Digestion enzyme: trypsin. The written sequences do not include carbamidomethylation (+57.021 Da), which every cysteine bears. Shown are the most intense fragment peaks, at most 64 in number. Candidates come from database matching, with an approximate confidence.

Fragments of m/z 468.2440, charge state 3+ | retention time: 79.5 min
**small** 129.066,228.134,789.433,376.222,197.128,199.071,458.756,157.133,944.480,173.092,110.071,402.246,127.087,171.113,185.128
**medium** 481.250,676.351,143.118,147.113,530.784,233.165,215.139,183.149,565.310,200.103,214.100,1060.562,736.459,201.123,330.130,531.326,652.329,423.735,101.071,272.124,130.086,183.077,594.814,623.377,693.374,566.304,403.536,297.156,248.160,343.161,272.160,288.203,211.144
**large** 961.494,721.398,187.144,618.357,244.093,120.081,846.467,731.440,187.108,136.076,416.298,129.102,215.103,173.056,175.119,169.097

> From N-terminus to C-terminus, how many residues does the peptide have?
13 residues in total.

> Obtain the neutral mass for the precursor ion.
Result 1401.710 Da; calc: (m/z − 1.00728) × 3.

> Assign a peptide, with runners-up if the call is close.
VDGAVDDISDKLR (very strong)

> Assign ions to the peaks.
961.494 → y8
618.357 → y5
244.093 → int DGA
846.467 → y7
731.440 → y6
187.108 → a2
416.298 → y3
215.103 → b2
175.119 → y1
481.250 → y8^2+
530.784 → y9^2+
1060.562 → y9
330.130 → int VDD
531.326 → y4
652.329 → y12^2+
423.735 → y7^2+
272.124 → b3
594.814 → y11^2+
566.304 → y10^2+
343.161 → b4
288.203 → y2
228.134 → int GAV

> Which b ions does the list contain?
b2, b3 and b4.

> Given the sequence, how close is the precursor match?
Against the calculated m/z of 468.2439, the error is +0.1 ppm.

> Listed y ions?
y1, y2, y3, y4, y5, y6, y7, y8, y9, y10, y11 and y12.